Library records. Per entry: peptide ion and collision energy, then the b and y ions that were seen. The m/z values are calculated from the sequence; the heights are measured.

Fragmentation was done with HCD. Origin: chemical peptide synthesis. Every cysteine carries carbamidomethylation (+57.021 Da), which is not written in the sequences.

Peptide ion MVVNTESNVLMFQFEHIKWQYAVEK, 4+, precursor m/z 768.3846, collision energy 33
147.113 340 y1
231.116 999 b2
276.155 197 y2
330.185 81 b3
375.224 292 y3
444.228 83 b4
446.261 278 y4
545.275 131 b5
609.324 321 y5
651.354 86 y10++
674.318 76 b6
715.875 98 y11++
737.383 189 y6
761.350 72 b7
789.409 280 y12++
853.438 237 y13++
923.462 321 y7
926.973 498 y14++
974.461 263 b9
975.475 102 b24+++
992.493 677 y15++
1049.035 476 y16++
1051.557 446 y8
1098.569 138 y17++
1164.641 189 y9
1199.107 135 y19++
1263.628 92 y20++
1301.700 188 y10
1314.152 66 y21++
1430.743 96 y11
1577.811 114 y12

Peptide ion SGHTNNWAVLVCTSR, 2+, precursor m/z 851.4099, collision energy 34
175.119 415 y1
282.120 750 b3
383.167 291 b4
497.210 159 b5
523.229 393 y4
611.253 111 b6
622.298 308 y5
735.382 791 y6
779.383 171 y13++
834.450 594 y7
905.487 999 y8
1091.567 513 y9
1205.609 382 y10
1319.652 544 y11
1420.700 446 y12

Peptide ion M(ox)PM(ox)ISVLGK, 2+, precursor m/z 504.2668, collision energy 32
147.113 478 y1
204.134 999 y2
245.095 247 b2
317.218 413 y3
392.131 108 b3
416.287 154 y4
430.749 875 y8++
503.319 579 y5
505.215 89 b4
592.247 43 b5
616.403 404 y6
691.315 59 b6
763.438 324 y7
804.399 36 b7
860.491 205 y8
861.421 33 b8

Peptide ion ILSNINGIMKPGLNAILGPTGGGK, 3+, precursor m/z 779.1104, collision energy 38
147.113 85 y1
204.134 100 y2
227.175 483 b2
261.156 153 y3
314.207 99 b3
318.177 303 y4
419.225 68 y5
428.250 156 b4
516.278 396 y6
541.334 65 b5
573.299 999 y7
626.356 116 y14++
686.383 659 y8
690.404 118 y15++
712.399 60 b7
755.924 27 y16++
799.467 176 y9
825.474 24 b16++
840.977 30 y18++
870.504 98 y10
897.998 55 y19++
954.540 24 y20++
984.547 108 y11
1154.653 65 y13
1251.706 617 y14
1379.801 75 y15
1510.841 63 y16

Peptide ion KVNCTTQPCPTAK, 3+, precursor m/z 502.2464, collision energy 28
147.113 35 y1
228.171 12 b2
337.171 311 y6++
342.214 13 b3
352.673 16 b6++
416.250 211 y4
576.281 55 y5
603.292 106 b5
673.334 999 y6
704.340 138 b6
801.392 13 y7
832.398 103 b7
902.440 11 y8

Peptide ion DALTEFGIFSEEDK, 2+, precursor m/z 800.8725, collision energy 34
147.113 133 y1
187.071 999 b2
262.140 349 y2
300.155 635 b3
391.182 285 y3
401.203 401 b4
520.225 270 y4
530.246 153 b5
536.253 28 y9++
607.257 752 y5
651.298 9 y11++
677.314 39 b6
734.336 49 b7
754.325 937 y6
847.420 10 b8
867.409 201 y7
924.431 864 y8
1071.499 773 y9
1200.542 310 y10
1301.590 328 y11
1414.674 13 y12

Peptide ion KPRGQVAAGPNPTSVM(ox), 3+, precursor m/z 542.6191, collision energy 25
166.053 850 y1
265.122 434 y2
352.154 93 y3
369.224 64 b7++
404.743 46 b8++
433.254 96 b9++
538.802 999 b11++
550.254 539 y5
587.328 47 b12++
637.852 303 b13++
681.368 639 b14++
730.902 906 b15++
737.442 62 b7
808.479 82 b8
865.500 83 b9
1076.596 74 b11

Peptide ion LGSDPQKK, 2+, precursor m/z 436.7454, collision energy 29
147.113 387 y1
171.113 297 b2
250.663 262 y4++
258.145 56 b3
275.208 155 y2
308.177 38 y5++
351.693 154 y6++
373.172 64 b4
380.203 343 y7++
500.319 999 y4
615.346 110 y5
702.378 330 y6
726.378 64 b7
759.400 879 y7

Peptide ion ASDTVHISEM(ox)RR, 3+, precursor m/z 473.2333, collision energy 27
159.076 159 b2
175.119 32 y1
239.631 64 y3++
274.103 24 b3
304.153 6 y4++
347.669 22 y5++
375.151 39 b4
404.211 67 y6++
472.740 353 y7++
474.219 8 b5
478.255 9 y3
522.274 212 y8++
572.798 384 y9++
611.278 13 b6
630.312 999 y10++
673.828 760 y11++
694.330 7 y5
724.362 8 b7
940.437 5 b9

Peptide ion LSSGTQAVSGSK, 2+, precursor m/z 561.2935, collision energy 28
147.113 63 y1
201.123 697 b2
234.145 31 y2
288.155 17 b3
291.166 81 y3
338.685 24 y7++
345.177 29 b4
378.198 370 y4
389.209 60 y8++
417.719 24 y9++
446.225 42 b5
461.235 288 y10++
477.267 167 y5
504.751 222 y11++
548.304 299 y6
574.283 35 b6
645.320 33 b7
676.362 259 y7
744.389 39 b8
777.410 168 y8
834.432 339 y9
921.464 999 y10
1008.496 486 y11